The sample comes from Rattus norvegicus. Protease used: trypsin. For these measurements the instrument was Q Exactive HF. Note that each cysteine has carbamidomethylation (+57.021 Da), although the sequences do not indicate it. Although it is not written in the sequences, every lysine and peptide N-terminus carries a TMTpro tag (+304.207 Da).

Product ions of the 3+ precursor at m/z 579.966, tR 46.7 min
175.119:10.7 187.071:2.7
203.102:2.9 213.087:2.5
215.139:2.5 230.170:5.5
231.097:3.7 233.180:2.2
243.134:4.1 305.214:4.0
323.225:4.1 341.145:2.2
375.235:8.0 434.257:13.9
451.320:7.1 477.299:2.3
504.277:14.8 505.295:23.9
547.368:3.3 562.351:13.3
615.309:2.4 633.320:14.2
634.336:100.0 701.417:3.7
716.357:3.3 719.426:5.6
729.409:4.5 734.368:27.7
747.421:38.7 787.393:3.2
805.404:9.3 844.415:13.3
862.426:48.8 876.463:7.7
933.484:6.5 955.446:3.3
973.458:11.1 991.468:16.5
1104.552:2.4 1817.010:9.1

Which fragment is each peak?
- y1 +R, 175.12
- y3 +TV, 375.24
- y4 +E, 504.28
- y5 +E, 633.32
- y6 +T, 734.37
- y7 +A, 805.40
- y8 +G, 862.43
- y9 +E, 991.47
- y10 +L, 1104.55
- b1 +E, 434.26
- b2 +A, 505.30
- b3 +E, 634.34
- b4 +L, 747.42
- b5 +E, 876.46
- b6 +G, 933.48
- y5-H2O, 615.31
- y6-H2O, 716.36
- y7-H2O, 787.39
- y8-H2O, 844.42
- y9-H2O, 973.46
- b4-H2O, 729.41
- a2, 477.30
- a4, 719.43
- internal EG, 187.07
- internal TE-CO, 203.10
- internal TE-H2O, 213.09
- internal EL-CO, 215.14
- internal TE, 231.10
- internal EL, 243.13
- tag ion, 305.21

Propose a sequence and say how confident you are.
1. EAELEGATEETVR: 0.99

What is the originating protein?
Methylthioribose-1-phosphate isomerase (Mri1, Q5HZE4), residues 110 to 122.

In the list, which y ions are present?
y1, y3, y4, y5, y6, y7, y8, y9 and y10.

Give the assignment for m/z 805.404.
m/z 805.404 = y7; the last 7 residues (ATEETVR), charge 1+.